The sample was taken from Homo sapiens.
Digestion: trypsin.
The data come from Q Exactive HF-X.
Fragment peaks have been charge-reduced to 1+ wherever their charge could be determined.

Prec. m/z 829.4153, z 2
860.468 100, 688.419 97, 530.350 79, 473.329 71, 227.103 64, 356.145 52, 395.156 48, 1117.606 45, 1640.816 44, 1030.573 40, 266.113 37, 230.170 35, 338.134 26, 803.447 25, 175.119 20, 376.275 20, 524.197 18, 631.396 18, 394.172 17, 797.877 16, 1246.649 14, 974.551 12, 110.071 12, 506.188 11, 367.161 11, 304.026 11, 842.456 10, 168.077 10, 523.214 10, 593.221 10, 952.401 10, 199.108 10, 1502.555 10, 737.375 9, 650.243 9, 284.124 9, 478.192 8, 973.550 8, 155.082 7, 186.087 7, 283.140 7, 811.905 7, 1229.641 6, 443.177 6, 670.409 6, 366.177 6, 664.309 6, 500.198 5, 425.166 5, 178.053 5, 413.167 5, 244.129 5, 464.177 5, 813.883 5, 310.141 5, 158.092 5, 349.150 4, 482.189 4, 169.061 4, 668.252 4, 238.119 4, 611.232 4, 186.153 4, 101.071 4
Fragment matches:
mz,ion
376.275,y1 +K(+229.16)
473.329,y2 +P
530.350,y3 +G
631.396,y4 +T
688.419,y5 +G
803.447,y6 +D
860.468,y7 +G
973.550,y8 +L
1030.573,y9 +G
1117.606,y10 +S
1246.649,y11 +E
186.087,b2 +QG
283.140,b3 +P
670.409,y5-H2O
842.456,y7-H2O
168.077,b2-H2O
169.061,b2-NH3
266.113,b3-NH3
394.172,b4-H2O
395.156,b4-NH3
523.214,b5-H2O
524.197,b5-NH3
611.232,b6-NH3
668.252,b7-NH3
952.401,b10-H2O
101.071,a1
158.092,a2
155.082,internal GP
199.108,internal PE-CO
227.103,internal PE
284.124,internal GPE
338.134,internal PEE-H2O
356.145,internal PEE
413.167,internal GPEE
443.177,internal PEES
500.198,internal PEESG
230.170,cleaved tag
Candidate: QGPEESGLGDGTGPK(+229.16)
ID confidence: secure, 99%
Modified residues: a TMT 6/10/11-plex tag on K15; Formula: C66[13C]4H113N18[15N]O27; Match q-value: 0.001; From protein: Unconventional myosin-XVIIIa (MYO18A, Q92614); Species: Homo sapiens; Neutral mass: 1656.816 Da